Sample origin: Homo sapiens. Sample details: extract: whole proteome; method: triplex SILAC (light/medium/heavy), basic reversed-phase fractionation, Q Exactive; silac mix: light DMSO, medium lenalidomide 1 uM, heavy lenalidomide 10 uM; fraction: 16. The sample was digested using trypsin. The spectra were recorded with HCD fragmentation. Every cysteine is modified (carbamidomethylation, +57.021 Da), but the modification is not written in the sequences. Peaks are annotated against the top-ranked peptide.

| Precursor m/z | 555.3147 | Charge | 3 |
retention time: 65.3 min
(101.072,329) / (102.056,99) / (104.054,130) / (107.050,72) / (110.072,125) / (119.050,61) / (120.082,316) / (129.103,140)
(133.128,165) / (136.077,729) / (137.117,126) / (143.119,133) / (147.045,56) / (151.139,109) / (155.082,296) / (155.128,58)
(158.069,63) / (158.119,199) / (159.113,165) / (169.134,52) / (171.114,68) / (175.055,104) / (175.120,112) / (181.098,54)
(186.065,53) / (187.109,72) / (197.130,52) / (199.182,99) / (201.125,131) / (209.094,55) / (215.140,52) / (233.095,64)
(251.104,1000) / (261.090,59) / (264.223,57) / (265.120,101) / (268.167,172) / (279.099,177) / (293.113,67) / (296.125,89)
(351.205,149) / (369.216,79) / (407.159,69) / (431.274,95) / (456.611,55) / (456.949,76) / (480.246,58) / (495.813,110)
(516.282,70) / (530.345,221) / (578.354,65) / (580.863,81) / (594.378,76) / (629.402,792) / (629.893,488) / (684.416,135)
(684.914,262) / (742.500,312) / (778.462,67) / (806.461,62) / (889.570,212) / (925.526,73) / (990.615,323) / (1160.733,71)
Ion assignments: 175.120 y1; 431.274 y3; 530.345 y4; 742.500 y6; 889.570 y7; 990.615 y8; 495.813 y8++; 1160.733 y10; 580.863 y10++; 279.099 b2; 407.159 b3; 684.416 y12-H2O++; 684.914 y12-NH3++; 261.090 b2-H2O; 251.104 a2; 143.119 int(GI-CO); 155.082 int(PG); 171.114 int(GI); 197.130 int(IT-H2O); 215.140 int(IT); 268.167 int(PGI); 369.216 int(PGIT); 516.282 int(PGITF); 101.072 Imm-Q; 120.082 Imm-F; 136.077 Imm-Y
Candidate: DYQPGITFIVVQKR (firm)
Elemental formula: C77H122N20O21; Calculated mass: 1662.9093 Da; Error: +7.8 ppm; Explained intensity: 55%; Bond coverage: 9 of 13; Protein: Protein argonaute-2 (AGO2, Q9UKV8); Protein positions: 697-710; Species: Homo sapiens; Neutral mass: 1662.922 Da